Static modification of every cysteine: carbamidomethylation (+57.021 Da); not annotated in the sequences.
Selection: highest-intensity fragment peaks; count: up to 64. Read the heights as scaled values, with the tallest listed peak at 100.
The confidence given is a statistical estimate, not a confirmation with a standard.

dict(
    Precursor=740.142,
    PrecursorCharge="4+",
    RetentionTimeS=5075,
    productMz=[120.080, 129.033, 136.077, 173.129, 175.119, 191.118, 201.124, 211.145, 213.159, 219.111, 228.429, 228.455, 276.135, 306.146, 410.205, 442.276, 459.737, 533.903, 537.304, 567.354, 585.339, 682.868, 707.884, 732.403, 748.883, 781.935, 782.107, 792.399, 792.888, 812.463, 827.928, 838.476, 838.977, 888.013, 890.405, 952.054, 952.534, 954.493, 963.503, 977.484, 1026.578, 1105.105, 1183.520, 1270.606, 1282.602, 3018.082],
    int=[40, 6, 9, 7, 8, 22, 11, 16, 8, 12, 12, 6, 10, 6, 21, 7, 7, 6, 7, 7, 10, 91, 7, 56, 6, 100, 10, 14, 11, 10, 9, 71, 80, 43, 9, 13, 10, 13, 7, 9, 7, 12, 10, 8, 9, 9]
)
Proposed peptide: AFSIDDTGTFQVLVVPSRPDQVPALER - 0.90
PTMs: none
Formula: C132H209N35O42
Intensity explained: 72%
Bond coverage: 11 of 26
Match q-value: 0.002
Organism: Rattus norvegicus
Order not shown by the fragments: A1-F2, I4-F10, P16-D20, Q21-V22, P23-E26
Fragment annotation: 781.94 = y14++ | 682.87 = y12++ | 838.98 = y15++ isotope | 838.48 = y15++ | 732.40 = y13++ | 888.01 = y16++ | 120.08 = F immonium | 191.12 = a2+ | 952.05 = y17++ | 219.11 = b2+ | 201.12 = internal SI | 276.14 = internal FQ | 812.46 = y7+ | 585.34 = y5+ | 1183.52 = b11+ | 1282.60 = b12+ | 175.12 = y1+ | 213.16 = internal VL | 173.13 = internal SI-CO | 306.15 = b3+

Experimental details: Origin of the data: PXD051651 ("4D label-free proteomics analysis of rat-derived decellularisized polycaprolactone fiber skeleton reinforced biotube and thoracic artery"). The analysed material came from Rattus norvegicus. Sample conditions: material: decellularized polycaprolactone fiber reinforced biotube. Proteins were subjected to digestion with trypsin. Mass spectrometer: Orbitrap Fusion. Fragmentation method: HCD.